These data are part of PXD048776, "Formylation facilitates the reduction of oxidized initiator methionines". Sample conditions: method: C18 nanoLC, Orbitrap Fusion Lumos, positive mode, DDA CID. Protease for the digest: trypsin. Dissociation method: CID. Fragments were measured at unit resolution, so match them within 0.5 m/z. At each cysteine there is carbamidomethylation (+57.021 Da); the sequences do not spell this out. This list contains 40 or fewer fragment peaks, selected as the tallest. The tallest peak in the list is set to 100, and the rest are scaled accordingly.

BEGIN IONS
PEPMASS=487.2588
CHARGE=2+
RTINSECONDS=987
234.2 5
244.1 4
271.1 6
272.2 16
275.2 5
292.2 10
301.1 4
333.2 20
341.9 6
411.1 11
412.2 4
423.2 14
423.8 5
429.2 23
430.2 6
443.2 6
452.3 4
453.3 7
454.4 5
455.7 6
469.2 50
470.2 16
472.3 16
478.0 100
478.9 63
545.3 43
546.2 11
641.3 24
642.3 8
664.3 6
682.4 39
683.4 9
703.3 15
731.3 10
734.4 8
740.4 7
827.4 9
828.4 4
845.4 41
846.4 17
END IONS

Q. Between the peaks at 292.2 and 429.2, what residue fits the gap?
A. A gap of 137.0 fits histidine (H), residue mass 137.1.

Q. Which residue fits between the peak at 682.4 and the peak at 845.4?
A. Measured gap 163.0 versus residue mass 163.1: a match to tyrosine (Y).

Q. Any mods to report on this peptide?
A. Nope.

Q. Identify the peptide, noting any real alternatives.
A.
  KYHPDVSK (high, 99%)

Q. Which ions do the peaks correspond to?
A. 234.2 [y2+]; 275.2 [b2-NH3+]; 292.2 [b2+]; 333.2 [y3+]; 341.9 [y6++]; 411.1 [b3-H2O+]; 423.2 [y7++]; 429.2 [b3+]; 478.0 [parent-H2O++]; 545.3 [y5+]; 546.2 [y5+ isotope]; 641.3 [b5+]; 642.3 [b5+ isotope]; 664.3 [y6-H2O+]; 682.4 [y6+]; 683.4 [y6+ isotope]; 740.4 [b6+]; 827.4 [b7+]; 845.4 [y7+]; 846.4 [y7+ isotope]

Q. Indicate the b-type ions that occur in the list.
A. b2, b3, b5, b6 and b7.

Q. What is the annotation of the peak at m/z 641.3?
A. m/z: 641.3 | Ion: b5+ | Description: the first 5 residues (KYHPD), charge 1+